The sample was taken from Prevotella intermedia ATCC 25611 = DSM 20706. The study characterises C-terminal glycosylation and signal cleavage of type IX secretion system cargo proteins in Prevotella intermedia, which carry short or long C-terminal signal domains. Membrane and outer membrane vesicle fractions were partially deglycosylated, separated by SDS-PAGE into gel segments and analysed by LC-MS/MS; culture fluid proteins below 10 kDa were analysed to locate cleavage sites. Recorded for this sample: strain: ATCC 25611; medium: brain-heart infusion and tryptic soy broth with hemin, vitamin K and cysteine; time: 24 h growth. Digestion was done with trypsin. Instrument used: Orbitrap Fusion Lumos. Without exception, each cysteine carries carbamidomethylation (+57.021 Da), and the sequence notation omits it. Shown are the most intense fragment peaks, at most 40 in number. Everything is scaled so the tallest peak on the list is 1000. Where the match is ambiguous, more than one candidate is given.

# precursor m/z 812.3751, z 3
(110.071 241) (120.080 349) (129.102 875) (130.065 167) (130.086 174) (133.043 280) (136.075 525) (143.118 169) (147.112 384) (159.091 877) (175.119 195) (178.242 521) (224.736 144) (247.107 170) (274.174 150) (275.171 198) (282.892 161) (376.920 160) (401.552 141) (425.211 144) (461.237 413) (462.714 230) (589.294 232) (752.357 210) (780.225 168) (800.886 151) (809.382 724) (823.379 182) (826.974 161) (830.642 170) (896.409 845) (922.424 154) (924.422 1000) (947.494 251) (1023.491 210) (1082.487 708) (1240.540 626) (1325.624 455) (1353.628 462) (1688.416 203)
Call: TGYRPSFDVCGLWSGYQGEGAK, high, 99%
PTMs: only the fixed ones | Precursor neutral mass: 2434.103 Da
Marked peaks:
  147.112 y1
  275.171 y3
  461.237 y5
  589.294 y6
  752.357 y7
  896.409 y9
  1082.487 y10
  924.422 b8
  462.714 b8++
  1023.491 b9
  1240.540 b11
  1353.628 b12
  129.102 y1-H2O
  130.086 y1-NH3
  1325.624 a12
  120.080 Imm-F
  133.043 Imm-C(cam)
  136.075 Imm-Y
  159.091 Imm-W